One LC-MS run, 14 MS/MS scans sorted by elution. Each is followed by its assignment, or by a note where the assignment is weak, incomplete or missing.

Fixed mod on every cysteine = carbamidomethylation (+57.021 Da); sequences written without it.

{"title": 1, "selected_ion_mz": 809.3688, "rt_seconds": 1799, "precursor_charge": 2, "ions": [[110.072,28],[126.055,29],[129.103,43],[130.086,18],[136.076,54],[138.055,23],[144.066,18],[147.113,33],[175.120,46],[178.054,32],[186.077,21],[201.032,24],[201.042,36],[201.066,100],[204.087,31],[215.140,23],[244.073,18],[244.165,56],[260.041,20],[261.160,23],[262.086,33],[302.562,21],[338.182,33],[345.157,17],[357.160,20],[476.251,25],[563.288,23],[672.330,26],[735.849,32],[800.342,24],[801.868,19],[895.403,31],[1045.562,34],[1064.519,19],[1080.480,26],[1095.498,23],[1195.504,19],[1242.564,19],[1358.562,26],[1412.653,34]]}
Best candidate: CTIFAEGCHGHLSK selected as M+1
ID confidence: 0.90
Other contenders: n/a
Chemical formula: C68H105N21O21S2
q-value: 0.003
Peak annotations: 129.103 y1-18, 147.113 y1, 262.086 b2, 338.182 int. HLS, 895.403 y8, 110.072 Imm-H, 800.342 precursor-17^2, 1095.498 y10, 357.160 b3-18, 1242.564 y11, 244.073 b2-18, 130.086 y1-17

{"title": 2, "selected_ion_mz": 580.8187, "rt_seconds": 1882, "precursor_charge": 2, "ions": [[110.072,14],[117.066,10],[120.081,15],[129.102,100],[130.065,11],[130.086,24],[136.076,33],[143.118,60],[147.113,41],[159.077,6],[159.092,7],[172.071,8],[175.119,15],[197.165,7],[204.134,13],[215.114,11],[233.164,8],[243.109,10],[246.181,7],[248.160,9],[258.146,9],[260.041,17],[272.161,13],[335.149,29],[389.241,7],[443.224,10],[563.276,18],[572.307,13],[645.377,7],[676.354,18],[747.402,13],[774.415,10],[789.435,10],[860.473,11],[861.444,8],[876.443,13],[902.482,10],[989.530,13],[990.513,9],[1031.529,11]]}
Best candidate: KGNALLIDCR selected as M+1
ID confidence: 0.90
Other contenders: n/a
Chemical formula: C48H86N16O15S
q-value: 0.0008
Peak annotations: 335.149 y2, 676.354 y5, 175.119 y1, 1031.529 y9, 860.473 y7, 789.435 y6

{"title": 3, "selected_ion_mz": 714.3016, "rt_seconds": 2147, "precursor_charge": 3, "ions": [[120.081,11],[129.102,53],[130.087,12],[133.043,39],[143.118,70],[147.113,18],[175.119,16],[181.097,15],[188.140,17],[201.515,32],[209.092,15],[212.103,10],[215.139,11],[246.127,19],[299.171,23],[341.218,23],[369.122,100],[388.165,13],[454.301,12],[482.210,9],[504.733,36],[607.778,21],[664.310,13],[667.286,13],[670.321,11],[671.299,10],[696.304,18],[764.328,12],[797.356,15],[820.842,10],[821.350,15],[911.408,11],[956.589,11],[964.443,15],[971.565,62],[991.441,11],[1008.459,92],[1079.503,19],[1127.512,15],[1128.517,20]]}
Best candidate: EPCLNADCTAPNTCTCKK selected as M+1
ID confidence: 0.90
Other contenders: n/a
Chemical formula: C83H138N26O32S4
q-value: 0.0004
Peak annotations: 369.122 b3-18, 1008.459 y8, 129.102 y1-18, 133.043 Imm-C(cam), 504.733 y8^2, 299.171 int. LNA, 1079.503 y9, 147.113 y1, 821.350 y14^2 M+1, 797.356 y6, 209.092 b2-18, 667.286 b6-18, 388.165 int. CLN, 130.087 y1-17, 911.408 y7, 991.441 y8-17, 820.842 y14^2, 482.210 b4-18

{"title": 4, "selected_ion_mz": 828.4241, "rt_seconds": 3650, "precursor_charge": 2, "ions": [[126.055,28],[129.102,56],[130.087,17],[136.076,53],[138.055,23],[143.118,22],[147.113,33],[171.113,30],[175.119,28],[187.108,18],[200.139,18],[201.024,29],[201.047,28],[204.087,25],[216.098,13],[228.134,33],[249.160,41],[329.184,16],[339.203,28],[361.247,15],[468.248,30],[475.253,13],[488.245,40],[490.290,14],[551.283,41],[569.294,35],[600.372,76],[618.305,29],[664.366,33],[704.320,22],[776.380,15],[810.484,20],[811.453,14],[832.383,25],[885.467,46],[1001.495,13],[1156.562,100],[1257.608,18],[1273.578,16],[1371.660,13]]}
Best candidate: AVLNTPNIQSEPSER selected as M+1
ID confidence: 0.99
Other contenders: n/a
Chemical formula: C69H115N21O26
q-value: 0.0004
Peak annotations: 1156.562 y10, 488.245 y4, 171.113 b2, 175.119 y1, 832.383 y7, 143.118 a2, 704.320 y6, 1257.608 y11, 329.184 int. LNT, 1371.660 y12

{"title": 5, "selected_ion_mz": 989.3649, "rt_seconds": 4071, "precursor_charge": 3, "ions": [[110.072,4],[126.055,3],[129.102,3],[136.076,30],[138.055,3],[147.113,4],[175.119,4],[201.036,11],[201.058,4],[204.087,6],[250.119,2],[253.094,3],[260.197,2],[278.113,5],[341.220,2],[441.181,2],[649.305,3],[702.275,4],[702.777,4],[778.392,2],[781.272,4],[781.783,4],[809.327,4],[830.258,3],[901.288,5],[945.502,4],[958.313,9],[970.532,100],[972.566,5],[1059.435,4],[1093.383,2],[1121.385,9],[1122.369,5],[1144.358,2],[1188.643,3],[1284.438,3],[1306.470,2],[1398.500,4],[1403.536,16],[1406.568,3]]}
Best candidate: HCDECQAGYYNYPSCSYCNCDIK selected as M+2
ID confidence: 0.98
Other contenders: n/a
Chemical formula: C121H170N34O44S5
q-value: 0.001
Peak annotations: 136.076 Imm-Y, 1403.536 y11, 1121.385 b9, 958.313 b8, 901.288 b7, 809.327 y6, 781.272 b12^2, 702.777 y11^2 M+1, 702.275 y11^2, 1398.500 b11, 1059.435 y8, 110.072 Imm-H, 147.113 y1, 830.258 b6, 129.102 y1-18, 1284.438 b10, 649.305 y5, 441.181 int. YYN, 1093.383 a9, 1306.470 y10, 260.197 y2

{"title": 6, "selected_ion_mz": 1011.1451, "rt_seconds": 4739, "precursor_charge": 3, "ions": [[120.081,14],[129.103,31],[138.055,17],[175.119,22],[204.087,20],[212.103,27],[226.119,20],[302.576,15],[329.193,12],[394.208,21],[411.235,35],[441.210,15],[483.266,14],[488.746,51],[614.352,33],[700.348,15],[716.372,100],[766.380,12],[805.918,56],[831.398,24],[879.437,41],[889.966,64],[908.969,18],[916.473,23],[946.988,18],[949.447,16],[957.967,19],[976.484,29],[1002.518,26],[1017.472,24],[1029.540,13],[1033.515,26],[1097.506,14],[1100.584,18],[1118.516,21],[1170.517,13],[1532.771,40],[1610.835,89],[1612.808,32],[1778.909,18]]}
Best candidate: GPVQQTQNNFPQSQTQQTWDPTQQSR selected as M+2
ID confidence: 0.60
Other contenders: n/a
Peak annotations: 716.372 y6, 831.398 y7, 1017.472 y8, 175.119 y1, 1118.516 y9, 949.447 b9-18, 441.210 int. PQSQ, 120.081 Imm-F, 1097.506 b10-17

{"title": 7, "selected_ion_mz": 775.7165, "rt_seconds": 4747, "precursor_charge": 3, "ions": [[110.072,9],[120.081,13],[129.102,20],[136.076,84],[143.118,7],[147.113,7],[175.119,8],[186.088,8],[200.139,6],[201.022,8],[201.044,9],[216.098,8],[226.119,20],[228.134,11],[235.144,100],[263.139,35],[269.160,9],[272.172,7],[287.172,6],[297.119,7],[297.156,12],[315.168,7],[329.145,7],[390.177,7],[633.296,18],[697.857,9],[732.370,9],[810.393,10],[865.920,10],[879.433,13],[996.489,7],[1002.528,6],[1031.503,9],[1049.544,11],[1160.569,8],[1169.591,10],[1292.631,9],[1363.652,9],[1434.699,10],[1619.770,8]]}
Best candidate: SAASNVAAAAVQSQFSQNTTNTR selected as M+1
ID confidence: 0.35
Other contenders: ISALSEVENNYDAIKRDMEK (0.10)
More than one sequence is compatible with the scan.
Peak annotations (best match): 633.296 y11-18^2, 120.081 Imm-F, 175.119 y1

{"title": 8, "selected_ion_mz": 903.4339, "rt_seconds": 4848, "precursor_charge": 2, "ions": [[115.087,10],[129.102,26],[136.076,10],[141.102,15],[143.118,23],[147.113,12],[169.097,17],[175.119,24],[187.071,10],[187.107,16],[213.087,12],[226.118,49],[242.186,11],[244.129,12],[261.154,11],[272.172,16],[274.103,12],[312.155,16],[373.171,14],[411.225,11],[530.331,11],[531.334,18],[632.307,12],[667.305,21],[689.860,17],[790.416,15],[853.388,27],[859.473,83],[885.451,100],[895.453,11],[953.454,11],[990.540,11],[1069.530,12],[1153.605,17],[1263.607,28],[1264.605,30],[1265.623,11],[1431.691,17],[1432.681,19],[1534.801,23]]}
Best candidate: VSGEPAPDVVWYQDNK selected as M+2
ID confidence: 0.99
Other contenders: n/a
Chemical formula: C81H118N20O27
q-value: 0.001
Peak annotations: 226.118 b3-18, 1264.605 y10 M+1, 1263.607 y10, 853.388 y6, 129.102 y1-18, 667.305 y5, 1431.691 y12, 169.097 b2-18, 312.155 int. PDV, 187.107 b2, 373.171 b4, 274.103 int. SGE, 244.129 b3, 147.113 y1, 632.307 y10^2, 261.154 y2, 411.225 int. PDVV, 136.076 Imm-Y

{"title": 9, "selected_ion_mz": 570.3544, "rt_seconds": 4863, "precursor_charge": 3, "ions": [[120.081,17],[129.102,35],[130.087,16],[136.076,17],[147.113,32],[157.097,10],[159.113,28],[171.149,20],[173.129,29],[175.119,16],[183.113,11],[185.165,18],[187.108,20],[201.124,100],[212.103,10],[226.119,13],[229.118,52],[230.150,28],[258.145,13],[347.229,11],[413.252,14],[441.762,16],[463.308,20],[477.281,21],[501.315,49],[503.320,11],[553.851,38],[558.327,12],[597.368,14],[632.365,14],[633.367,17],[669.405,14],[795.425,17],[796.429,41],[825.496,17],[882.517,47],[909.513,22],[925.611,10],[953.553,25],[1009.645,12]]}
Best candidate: VTSLISPPLLKPSQVK selected as M+2
ID confidence: 0.90
Other contenders: n/a
Chemical formula: C79H139N19O22
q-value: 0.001
Peak annotations: 201.124 b2, 553.851 y10^2, 129.102 y1-18, 147.113 y1, 173.129 a2, 130.087 y1-17, 597.368 y11^2, 1009.645 y9, 558.327 y5, 183.113 b2-18

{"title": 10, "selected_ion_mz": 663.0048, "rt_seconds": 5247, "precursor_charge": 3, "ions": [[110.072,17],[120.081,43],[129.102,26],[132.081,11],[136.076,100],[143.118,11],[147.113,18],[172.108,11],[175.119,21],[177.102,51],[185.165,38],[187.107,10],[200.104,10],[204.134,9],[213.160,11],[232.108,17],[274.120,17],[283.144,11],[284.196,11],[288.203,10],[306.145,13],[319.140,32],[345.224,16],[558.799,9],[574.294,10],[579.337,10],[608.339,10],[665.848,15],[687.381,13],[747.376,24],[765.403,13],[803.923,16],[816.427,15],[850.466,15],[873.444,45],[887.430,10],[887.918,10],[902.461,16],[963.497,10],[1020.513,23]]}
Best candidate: LVSQDNFGHDLTAVEAAAK selected as M+1
ID confidence: 0.30
Other contenders: n/a
Peak annotations: 120.081 Imm-F, 185.165 a2, 129.102 y1-18, 147.113 y1, 110.072 Imm-H, 213.160 b2, 887.430 y17^2

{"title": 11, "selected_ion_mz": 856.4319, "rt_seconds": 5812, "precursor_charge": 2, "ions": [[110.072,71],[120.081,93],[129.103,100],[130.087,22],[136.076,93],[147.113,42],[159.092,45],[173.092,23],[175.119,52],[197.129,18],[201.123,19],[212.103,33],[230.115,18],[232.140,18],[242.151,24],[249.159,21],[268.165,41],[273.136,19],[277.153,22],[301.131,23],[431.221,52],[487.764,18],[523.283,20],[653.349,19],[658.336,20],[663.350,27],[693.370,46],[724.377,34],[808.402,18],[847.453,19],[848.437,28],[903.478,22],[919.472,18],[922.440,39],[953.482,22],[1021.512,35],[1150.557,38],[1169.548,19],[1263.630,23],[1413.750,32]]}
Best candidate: ATIYLEVNN(+0.98)GQYLGR
ID confidence: 0.90
Other contenders: n/a
Chemical formula: C76H118N20O25
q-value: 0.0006
Peak annotations: 136.076 Imm-Y, 175.119 y1, 431.221 b4-18, 693.370 y6, 268.165 b3-18, 922.440 y8, 1150.557 y10, 1021.512 y9, 173.092 b2, 1263.630 y11, 232.140 y2, 808.402 y7

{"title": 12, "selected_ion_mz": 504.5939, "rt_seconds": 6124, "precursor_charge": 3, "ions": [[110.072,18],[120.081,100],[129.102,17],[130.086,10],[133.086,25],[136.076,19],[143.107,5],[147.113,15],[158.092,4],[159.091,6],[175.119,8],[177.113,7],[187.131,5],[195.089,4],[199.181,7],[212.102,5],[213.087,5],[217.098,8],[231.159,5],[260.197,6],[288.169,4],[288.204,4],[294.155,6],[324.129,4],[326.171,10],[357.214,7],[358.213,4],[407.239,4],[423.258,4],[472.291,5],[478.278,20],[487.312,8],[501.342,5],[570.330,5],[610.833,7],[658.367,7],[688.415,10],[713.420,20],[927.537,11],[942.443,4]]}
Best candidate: FNADHPFIFYIK
ID confidence: 0.85
Other contenders: n/a
Chemical formula: C76H102N16O17
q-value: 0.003
Peak annotations: 120.081 Imm-F, 136.076 Imm-Y, 110.072 Imm-H, 129.102 y1-18, 147.113 y1, 927.537 y7, 130.086 y1-17, 260.197 y2, 570.330 y4, 407.239 y6-17^2, 423.258 y3, 358.213 int. PFI, 942.443 b8, 324.129 int. ADH

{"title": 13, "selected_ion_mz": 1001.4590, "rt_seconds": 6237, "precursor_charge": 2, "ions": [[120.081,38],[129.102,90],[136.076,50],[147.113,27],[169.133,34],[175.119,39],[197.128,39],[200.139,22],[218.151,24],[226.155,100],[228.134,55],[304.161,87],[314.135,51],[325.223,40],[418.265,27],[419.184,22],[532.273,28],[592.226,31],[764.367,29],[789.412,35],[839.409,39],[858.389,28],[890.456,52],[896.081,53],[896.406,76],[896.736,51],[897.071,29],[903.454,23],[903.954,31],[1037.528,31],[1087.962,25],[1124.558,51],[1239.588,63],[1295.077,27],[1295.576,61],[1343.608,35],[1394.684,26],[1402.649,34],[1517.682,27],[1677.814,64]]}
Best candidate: IGDPTDYDSFTSAVIDER selected as M+1
ID confidence: 0.99
Other contenders: n/a
Chemical formula: C86H129N21O34
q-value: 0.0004
Peak annotations: 304.161 y2, 1239.588 y11, 890.456 y8, 1124.558 y10, 314.135 int. DPT, 136.076 Imm-Y, 175.119 y1, 120.081 Imm-F, 789.412 y7, 1402.649 y12, 1037.528 y9, 592.226 int. PTDYD, 532.273 y4, 858.389 y15^2, 1517.682 y13, 419.184 y3

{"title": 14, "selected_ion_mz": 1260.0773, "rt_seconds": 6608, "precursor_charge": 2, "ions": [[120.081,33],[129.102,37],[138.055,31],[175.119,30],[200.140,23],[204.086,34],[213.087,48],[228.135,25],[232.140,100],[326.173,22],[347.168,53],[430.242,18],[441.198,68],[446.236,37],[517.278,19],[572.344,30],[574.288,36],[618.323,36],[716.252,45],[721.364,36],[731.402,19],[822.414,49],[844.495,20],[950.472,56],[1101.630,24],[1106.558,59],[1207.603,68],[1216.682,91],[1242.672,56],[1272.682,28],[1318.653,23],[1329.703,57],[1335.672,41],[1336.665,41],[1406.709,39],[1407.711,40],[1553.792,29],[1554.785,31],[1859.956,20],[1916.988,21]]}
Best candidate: FTPDLDCDFAQTGVQTFQVDGR selected as M+2
ID confidence: 0.99
Other contenders: n/a
Chemical formula: C109H161N29O38S
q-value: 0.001
Peak annotations: 232.140 y2, 1207.603 y11, 441.198 int. PDLD, 1106.558 y10, 950.472 y8, 347.168 y3, 822.414 y7, 213.087 int. PD, 716.252 int. PDLDCD, 1336.665 y12 M+1, 1335.672 y12, 1407.711 y13 M+1, 1406.709 y13, 446.236 y4, 574.288 b5, 721.364 y6, 120.081 Imm-F, 1554.785 y14 M+1, 175.119 y1, 1553.792 y14, 228.135 int. VQ, 1318.653 y12-17, 200.140 int. VQ-28, 326.173 int. PDL

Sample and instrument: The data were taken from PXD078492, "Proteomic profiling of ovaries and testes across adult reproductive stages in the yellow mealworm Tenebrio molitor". The sample comes from Tenebrio molitor. The study profiles the proteomes of adult yellow mealworm gonads to follow reproductive ageing. Ovaries and testes were taken from one eclosion cohort at 1, 20 and 50 days after eclosion: newly emerged adults, peak oviposition and post-peak. Gonad proteins digested to peptides; EASY-nLC 1200 with C18 trap and 15 cm analytical column, 120-min gradient, Q Exactive HF, data-dependent acquisition. The sample: material: ovary; time: 1 days post-eclosion. Protease for the digest: trypsin. Tandem mass spectra were obtained on Q Exactive HF by means of HCD fragmentation.